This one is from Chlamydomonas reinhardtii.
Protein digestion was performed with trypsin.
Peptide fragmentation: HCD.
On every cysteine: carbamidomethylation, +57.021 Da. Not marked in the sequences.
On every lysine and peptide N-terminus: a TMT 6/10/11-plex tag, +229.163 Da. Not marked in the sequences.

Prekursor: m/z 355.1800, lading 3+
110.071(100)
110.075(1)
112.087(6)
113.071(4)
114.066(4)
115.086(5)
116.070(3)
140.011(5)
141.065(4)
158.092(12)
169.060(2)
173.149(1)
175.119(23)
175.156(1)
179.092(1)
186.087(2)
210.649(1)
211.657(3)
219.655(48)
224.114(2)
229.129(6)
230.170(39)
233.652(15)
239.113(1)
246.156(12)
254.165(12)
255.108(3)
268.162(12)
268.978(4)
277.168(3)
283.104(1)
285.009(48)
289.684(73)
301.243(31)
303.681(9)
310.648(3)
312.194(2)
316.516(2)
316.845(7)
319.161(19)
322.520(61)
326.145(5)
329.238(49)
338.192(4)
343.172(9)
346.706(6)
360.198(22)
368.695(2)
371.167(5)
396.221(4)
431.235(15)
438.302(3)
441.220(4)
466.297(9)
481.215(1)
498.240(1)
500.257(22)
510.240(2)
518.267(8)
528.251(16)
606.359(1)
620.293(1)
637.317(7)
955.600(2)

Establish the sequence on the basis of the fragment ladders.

In neutral form, the 3+ precursor at m/z 355.1800 has a mass of 1062.518 Da.

y fragments, read from the C-terminus, starting with one water and one proton (19.018):
y1 175.119: +156.101 = R
y2 246.156: +71.037 = A
y3 360.198: +114.042 = N
y4 431.235: +71.037 = A
Between the last y ion and the whole peptide (MH+): 632.29 = an unread stretch

b ladder from the N-terminus, baseline proton = 1.007:
b1 329.238: +328.231 = V with the terminal +229.16
b2 466.297: +137.059 = H

Across the two ladders, b 466.297 to the complement of y 431.235: 167.00 = S(+79.97)

The peptide VHS[Phospho]ANAR is the match, with a theoretical mass of 1062.517 Da.

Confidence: 99%
Marked peaks: 175.12 y1, 246.16 y2, 360.20 y3, 431.24 y4, 329.24 b1, 466.30 b2, 233.65 b2 2+, 158.09 y1-NH3, 229.13 y2-NH3, 343.17 y3-NH3, 500.26 y5-H3PO4, 637.32 y6-H3PO4, 319.16 y6-H3PO4 2+, 268.16 b3-H3PO4 2+, 606.36 b4-H3PO4, 303.68 b4-H3PO4 2+, 396.22 b6-H3PO4 2+, 301.24 a1, 438.30 a2, 322.52 parent-H3PO4 3+, 186.09 internal AN, 110.07 H immonium, 112.09 R-NH3 immonium, 230.17 intact tag